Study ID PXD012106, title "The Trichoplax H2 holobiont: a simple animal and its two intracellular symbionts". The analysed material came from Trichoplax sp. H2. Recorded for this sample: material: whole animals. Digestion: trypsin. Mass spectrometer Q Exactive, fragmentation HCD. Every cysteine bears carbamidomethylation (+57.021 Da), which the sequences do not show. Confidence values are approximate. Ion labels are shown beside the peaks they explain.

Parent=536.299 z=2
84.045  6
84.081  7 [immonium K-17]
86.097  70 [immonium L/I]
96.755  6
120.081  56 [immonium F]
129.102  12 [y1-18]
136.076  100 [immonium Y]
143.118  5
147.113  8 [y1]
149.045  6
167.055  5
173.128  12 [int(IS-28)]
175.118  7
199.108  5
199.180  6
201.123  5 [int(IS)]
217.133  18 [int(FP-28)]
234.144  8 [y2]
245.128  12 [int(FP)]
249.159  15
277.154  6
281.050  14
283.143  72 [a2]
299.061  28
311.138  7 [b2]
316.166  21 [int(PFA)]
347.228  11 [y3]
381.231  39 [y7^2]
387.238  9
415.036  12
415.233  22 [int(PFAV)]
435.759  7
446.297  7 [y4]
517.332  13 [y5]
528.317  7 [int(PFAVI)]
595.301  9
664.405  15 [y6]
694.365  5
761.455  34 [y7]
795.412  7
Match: YFPFAVISK
How sure: 0.99
Elemental formula: C55H78N10O12
Calculated mass: 1070.5801 Da
Explained intensity: 78%
Bonds covered: 7 of 8
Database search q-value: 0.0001
Protein match: Endoplasmic reticulum chaperone BIP (TRIADDRAFT_63625, B3RNC0)
Location: 116-124
Order taken from the database: Y1-F2